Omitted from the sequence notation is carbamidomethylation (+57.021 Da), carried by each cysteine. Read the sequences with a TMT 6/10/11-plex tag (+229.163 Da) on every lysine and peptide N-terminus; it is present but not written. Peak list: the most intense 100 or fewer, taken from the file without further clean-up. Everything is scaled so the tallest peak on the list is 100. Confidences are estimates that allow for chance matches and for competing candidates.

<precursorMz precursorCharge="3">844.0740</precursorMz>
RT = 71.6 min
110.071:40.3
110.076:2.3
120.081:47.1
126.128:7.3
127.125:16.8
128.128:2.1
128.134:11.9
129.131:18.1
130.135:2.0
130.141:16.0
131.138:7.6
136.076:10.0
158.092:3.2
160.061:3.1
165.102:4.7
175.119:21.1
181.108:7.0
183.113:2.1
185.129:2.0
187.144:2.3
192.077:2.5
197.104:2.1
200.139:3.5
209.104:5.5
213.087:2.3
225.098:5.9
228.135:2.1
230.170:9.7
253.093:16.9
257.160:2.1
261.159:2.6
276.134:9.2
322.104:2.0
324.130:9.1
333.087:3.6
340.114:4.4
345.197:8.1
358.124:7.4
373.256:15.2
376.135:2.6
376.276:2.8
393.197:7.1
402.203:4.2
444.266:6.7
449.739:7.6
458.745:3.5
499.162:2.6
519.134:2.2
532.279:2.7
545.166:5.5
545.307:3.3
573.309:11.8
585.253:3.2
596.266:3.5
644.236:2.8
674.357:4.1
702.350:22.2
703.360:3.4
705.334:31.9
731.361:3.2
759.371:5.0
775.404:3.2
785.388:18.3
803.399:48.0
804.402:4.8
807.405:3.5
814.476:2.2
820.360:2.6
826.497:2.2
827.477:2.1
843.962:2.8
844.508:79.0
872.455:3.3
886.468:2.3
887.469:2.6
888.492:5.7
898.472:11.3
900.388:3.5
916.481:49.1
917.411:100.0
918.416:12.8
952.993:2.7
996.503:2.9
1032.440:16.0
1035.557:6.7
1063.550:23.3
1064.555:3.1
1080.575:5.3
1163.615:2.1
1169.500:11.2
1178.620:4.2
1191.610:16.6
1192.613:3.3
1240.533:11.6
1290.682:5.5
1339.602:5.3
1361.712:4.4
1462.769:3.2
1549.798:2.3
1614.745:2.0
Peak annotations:
y1 175.119
y3 373.256
y5 545.307
y6 705.334
y7 820.360
y8 917.411
y9 1032.440
y10 1169.500
y10^2+ 585.253
y11 1240.533
y12 1339.602
y14 1614.745
b1 345.197
b2 444.266
b3 573.309
b4 702.350
b5 803.399
b6 916.481
b7 1063.550
b8 1191.610
b9 1290.682
b10 1361.712
b12^2+ 807.405
y1-NH3 158.092
y2-NH3 257.160
y8-NH3 900.388
b5-H2O 785.388
b6-H2O 898.472
a4 674.357
a5 775.404
a6 888.492
a7 1035.557
a8 1163.615
internal-AH-CO 181.108
internal-QV-CO 200.139
internal-AH 209.104
internal-DP 213.087
internal-HD-CO 225.098
internal-QV 228.135
internal-HD 253.093
internal-LF 261.159
internal-FQ 276.134
internal-AHD 324.130
internal-DCG 333.087
internal-PDCGD 545.166
internal-PDCGDV 644.236
immonium H 110.071
immonium F 120.081
whole tag 230.170
tag reporter 126.128
tag reporter 127.125
tag reporter 128.128
tag reporter 128.134
tag reporter 129.131
tag reporter 130.135
tag reporter 130.141
tag reporter 131.138
b4 isotope 703.360
b5 isotope 804.402
y8 isotope 918.416
b7 isotope 1064.555
b8 isotope 1192.613
Suggested sequence: DVEETLFQVAHDPDCGDVVR (0.99)
PTMs: only the fixed ones; Molecular formula: C105[13C]4H169N28[15N]O38S; Calculated mass: 2529.2009 Da; Precursor mass error: -0.3 ppm; Matched intensity: 79%; Bonds covered: 17 of 19; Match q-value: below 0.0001; Order taken from the database: G16-D17

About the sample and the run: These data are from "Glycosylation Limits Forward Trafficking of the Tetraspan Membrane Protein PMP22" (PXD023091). The sample was taken from Homo sapiens. The protein sample was treated with trypsin for digestion. Fragmented using HCD.